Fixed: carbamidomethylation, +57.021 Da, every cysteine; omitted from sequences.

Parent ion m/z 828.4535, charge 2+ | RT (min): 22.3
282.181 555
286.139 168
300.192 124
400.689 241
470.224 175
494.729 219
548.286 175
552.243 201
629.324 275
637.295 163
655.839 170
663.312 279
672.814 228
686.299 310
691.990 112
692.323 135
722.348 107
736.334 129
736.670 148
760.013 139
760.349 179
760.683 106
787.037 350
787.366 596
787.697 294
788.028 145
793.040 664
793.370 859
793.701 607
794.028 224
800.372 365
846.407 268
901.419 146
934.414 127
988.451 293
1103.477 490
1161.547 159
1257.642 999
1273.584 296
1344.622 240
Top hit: VTVVPANTSAEEVLAR 60%
Precursor neutral mass: 1654.892 Da
Annotation: b3-H2O at 282.181 | b3 at 300.192 | y12^2+ at 629.324 | y12 at 1257.642

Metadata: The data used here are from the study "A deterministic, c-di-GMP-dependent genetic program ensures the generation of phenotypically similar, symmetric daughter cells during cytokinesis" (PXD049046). Sampled organism(s): Myxococcus xanthus. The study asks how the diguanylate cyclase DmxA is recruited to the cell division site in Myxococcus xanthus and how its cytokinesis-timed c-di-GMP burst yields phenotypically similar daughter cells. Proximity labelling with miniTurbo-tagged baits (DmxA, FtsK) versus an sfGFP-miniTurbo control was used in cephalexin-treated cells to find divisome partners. The sample: material: cells; treatment: biotin 100 µM and cephalexin 35 µg/ml; time: 4 h; medium: 1% CTT liquid medium; extract: streptavidin enrichment of biotinylated proteins, on-bead tryptic digest. The enzyme used for digestion was trypsin. For these measurements the instrument was Orbitrap Exploris 480 and fragmentation was done by HCD.